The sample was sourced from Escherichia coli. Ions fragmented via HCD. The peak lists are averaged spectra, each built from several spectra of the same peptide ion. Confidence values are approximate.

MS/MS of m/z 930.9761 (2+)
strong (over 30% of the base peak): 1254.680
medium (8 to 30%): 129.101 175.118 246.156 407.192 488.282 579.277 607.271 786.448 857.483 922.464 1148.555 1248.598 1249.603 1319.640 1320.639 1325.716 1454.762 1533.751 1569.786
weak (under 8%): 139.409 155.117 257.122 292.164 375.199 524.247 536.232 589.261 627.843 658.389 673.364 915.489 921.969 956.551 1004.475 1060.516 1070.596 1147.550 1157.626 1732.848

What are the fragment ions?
{"y1 +R": 175.118, "y2 +A": 246.156, "y3 +E": 375.199, "y4 +I": 488.282, "y6 +AV": 658.389, "y7 +Q": 786.448, "y8 +A": 857.483, "y9 +V": 956.551, "y10 +N": 1070.596, "y11 +S": 1157.626, "y12 +P": 1254.680, "y12^2": 627.843, "y13 +A": 1325.716, "y14 +E": 1454.762, "y15 +D": 1569.786, "y16 +Y": 1732.848, "b2 +KY": 292.164, "b3 +D": 407.192, "b4 +E": 536.232, "b5 +A": 607.271, "b9": 1004.475, "b5-18": 589.261, "a5": 579.277, "precursor-18^2": 921.969, "precursor-17^2": 922.464}

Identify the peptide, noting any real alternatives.
  KYDEAPSNVAQAVIEAR 0.99

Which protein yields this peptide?
Elongation factor G (fusA, P0A6M8), residues 686 to 702.

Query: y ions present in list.
y1, y2, y3, y4, y6, y7, y8, y9, y10, y11, y12, y13, y14, y15 and y16.